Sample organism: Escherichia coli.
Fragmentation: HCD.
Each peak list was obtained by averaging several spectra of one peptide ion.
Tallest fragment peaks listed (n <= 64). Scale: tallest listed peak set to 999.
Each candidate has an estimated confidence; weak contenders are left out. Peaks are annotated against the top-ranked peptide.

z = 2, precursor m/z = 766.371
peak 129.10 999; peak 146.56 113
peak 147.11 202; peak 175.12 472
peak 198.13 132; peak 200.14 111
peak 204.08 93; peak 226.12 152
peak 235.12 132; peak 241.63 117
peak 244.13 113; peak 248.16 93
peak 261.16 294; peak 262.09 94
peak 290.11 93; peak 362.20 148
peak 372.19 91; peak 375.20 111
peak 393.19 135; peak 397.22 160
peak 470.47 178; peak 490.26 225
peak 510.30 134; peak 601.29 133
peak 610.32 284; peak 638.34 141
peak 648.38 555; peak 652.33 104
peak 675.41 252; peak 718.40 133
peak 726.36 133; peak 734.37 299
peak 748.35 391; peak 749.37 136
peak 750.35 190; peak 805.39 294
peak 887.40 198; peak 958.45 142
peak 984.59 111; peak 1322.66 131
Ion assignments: y1-H2O at 129.10 | parent-CH4SO^2+ at 734.37 | y2 at 261.16 | y4 at 490.26 | y1 at 147.11 | y7 at 887.40 | y6 at 750.35 | b4-CH4SO at 397.22 | y8 at 958.45 | b5-CH4SO at 510.30 | y5-H2O at 601.29 | b7-CH4SO at 718.40 | y2-NH3 at 244.13 | b2 at 200.14 | y3-NH3 at 372.19
Likeliest peptide: KANM[+15.9949]LAHMETQNK 0.99
Modified residues: oxidation on M4 | Calculated monoisotopic mass: 1530.7283 Da | Matched intensity: 43% | Organism: Escherichia coli | Order not shown by the fragments: K1-A2, N3-L5, M8-E9, T10-Q11